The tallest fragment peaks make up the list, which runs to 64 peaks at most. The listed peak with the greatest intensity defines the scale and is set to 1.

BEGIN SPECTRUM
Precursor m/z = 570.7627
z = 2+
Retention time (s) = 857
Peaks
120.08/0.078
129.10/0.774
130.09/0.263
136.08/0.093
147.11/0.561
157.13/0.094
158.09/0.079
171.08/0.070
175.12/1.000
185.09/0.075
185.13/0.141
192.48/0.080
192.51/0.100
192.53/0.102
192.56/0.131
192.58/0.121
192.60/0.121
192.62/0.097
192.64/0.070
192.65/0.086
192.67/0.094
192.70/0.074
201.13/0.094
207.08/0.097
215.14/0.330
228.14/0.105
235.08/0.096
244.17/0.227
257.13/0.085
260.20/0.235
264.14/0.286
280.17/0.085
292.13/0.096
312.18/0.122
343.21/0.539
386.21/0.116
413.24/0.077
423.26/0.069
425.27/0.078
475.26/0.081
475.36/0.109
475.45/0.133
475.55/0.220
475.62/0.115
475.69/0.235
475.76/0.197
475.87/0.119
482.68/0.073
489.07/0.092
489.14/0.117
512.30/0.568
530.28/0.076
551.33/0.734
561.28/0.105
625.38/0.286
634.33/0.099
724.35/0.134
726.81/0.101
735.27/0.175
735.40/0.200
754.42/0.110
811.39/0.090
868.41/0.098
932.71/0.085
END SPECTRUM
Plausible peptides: {"AGGSGSYW[+31.9898]PAR": "90%"}
PTMs: dioxidation on W8; Formula: C49H69N15O17; Calculated mass: 1139.4996 Da; Precursor mass error: +9.9 ppm; Cleavages seen: 6 of 10; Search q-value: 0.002; Protein's organism: Homo sapiens; Precursor neutral mass: 1139.511 Da
What each peak is:
mz,ion
175.12,y1
343.21,y3
724.35,y5
561.28,y4
868.41,y7
136.08,imm(Y)
811.39,y6
158.09,a3

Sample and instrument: Taxon: Homo sapiens. Sample details: strain: HEK293T; material: cells; treatment: mitomycin C; dose: 100 ng/ml; time: 24 h; extract: tandem affinity purification (streptavidin and S-protein beads). Peptides were generated by digestion with trypsin. Acquisition details: instrument Q Exactive, fragmentation HCD.